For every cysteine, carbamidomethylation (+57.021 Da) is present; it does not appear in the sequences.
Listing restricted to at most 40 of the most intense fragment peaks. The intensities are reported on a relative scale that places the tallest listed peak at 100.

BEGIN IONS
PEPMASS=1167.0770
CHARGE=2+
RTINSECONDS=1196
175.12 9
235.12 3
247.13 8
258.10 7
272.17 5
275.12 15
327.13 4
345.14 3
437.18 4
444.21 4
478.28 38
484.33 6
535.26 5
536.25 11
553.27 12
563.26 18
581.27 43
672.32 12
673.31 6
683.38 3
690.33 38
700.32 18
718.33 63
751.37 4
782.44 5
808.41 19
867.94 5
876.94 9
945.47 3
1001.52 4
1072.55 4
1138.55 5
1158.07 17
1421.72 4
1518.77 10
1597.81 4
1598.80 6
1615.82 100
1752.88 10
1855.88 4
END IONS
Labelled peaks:
175.12: y1+ +R
478.28: y4+ +FGV
751.37: y7+ +ASD
1001.52: y9+ +HL
1072.55: y10+ +A
1421.72: y13+ +SYV
1518.77: y14+ +P
1615.82: y15+ +P
808.41: y15++
1752.88: y16+ +H
876.94: y16++
945.47: y17++ +H
345.14: b4+
444.21: b5+ +V
581.27: b6+ +H
718.33: b7+ +H
1855.88: b18+
1597.81: y15-H2O+
1598.80: y15-NH3+
867.94: y16-H2O++
327.13: b4-H2O+
563.26: b6-H2O+
700.32: b7-H2O+
553.27: a6+
690.33: a7+
1158.07: precursor-H2O++
235.12: int HP
247.13: int HH-CO
275.12: int HH
ID: EGSAVHHPPSYVAHLASDFGVR
Match confidence: very high, 99%
Alternative assignments: n/a
Mods: none
Theoretical neutral mass: 2332.1349 Da
Precursor error: +2.0 ppm
Share of listed intensity explained: 88%
Cleavages seen: 11 of 21
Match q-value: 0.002
Source protein: Plasminogen activator inhibitor 1 (SERPINE1, P05121)
Cleavage: one end was not made by the enzyme
Order taken from the database: E1-A4, S10-V12, H14-L15, A16-D18, F19-V21

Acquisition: Species of origin: Homo sapiens. Sample conditions: strain: Panc-1; material: pancreatic ductal adenocarcinoma cells; treatment: pull-down with bait Flag-PAI-1; extract: anti-Flag immunoprecipitate. Proteins were digested with trypsin. Fragmentation was carried out by HCD, with Q Exactive Plus as the instrument.